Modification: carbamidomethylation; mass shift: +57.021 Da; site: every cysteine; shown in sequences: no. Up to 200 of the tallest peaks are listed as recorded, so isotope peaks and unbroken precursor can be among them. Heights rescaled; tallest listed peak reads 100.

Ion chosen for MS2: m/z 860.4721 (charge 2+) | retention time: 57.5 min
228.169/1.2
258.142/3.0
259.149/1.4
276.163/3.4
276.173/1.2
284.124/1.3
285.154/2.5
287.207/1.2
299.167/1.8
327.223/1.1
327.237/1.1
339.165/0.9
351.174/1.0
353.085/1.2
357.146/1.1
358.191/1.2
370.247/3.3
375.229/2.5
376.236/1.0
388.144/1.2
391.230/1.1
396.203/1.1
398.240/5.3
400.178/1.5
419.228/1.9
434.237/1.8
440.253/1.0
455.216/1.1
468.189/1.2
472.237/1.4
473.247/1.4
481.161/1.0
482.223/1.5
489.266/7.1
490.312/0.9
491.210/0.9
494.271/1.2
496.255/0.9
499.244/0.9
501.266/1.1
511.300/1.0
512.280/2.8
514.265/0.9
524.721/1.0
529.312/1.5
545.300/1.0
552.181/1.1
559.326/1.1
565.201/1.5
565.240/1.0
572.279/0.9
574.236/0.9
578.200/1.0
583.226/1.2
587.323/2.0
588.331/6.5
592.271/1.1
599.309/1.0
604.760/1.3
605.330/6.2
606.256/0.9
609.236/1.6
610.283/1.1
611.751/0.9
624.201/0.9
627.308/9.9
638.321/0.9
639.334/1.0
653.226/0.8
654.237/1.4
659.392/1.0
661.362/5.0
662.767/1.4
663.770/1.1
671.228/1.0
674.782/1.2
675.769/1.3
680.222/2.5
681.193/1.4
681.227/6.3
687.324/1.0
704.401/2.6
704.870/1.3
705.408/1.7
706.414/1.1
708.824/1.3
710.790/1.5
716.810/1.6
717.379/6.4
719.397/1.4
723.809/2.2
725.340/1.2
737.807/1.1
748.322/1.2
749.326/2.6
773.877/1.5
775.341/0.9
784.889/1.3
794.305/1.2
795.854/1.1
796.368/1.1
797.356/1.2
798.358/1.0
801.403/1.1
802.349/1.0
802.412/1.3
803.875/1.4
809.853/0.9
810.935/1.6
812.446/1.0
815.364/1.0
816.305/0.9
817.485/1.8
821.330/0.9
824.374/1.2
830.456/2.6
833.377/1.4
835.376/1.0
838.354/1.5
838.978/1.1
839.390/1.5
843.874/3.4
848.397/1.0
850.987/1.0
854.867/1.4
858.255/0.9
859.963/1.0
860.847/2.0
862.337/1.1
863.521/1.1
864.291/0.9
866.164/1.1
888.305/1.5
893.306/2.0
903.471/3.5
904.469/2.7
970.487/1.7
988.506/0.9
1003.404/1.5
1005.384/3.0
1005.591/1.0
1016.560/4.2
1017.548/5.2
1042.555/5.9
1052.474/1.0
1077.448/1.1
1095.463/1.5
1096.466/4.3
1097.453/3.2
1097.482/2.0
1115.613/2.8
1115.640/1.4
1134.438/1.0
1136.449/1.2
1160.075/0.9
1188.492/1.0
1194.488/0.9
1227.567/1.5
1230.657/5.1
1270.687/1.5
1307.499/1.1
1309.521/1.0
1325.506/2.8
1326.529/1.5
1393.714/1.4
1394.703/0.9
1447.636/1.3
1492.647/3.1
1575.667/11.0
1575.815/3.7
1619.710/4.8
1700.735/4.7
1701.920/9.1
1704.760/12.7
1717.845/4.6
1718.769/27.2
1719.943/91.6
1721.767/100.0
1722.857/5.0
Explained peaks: y2+ +TR (276.163), y4+ +SA (434.237), y6+ +NL (661.362), y8+ +NQ (903.471), y9+ +L (1016.560), y10+ +V (1115.613), y11+ +D (1230.657), y12+ +Y (1393.714), y14++ +KV (810.935), b2+ +VK (228.169), b3+ +V (327.237), b4+ +Y (490.312), b5+ +D (605.330), b6+ +V (704.401), b7+ +L (817.485), b10++ +NQN (587.323), y5-H2O+ (529.312), y14-NH3++ (802.412), b9-NH3+ (1042.555), p+ (1719.943), b6+ isotope (705.408), b6+ 2nd isotope (706.414), y8+ isotope (904.469)
Plausible peptides:
* VKVYDVLNQNLSATR: 90%
Elemental formula: C75H126N22O24
Backbone bonds with an ion: 11 of 14
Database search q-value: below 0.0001
Order not shown by the fragments: N8-Q9, S12-A13, T14-R15

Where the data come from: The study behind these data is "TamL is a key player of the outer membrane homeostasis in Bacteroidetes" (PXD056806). Species sampled: Flavobacterium johnsoniae. Recorded for this sample: medium: CYE medium. Digestion protease: trypsin. Run on timsTOF Pro.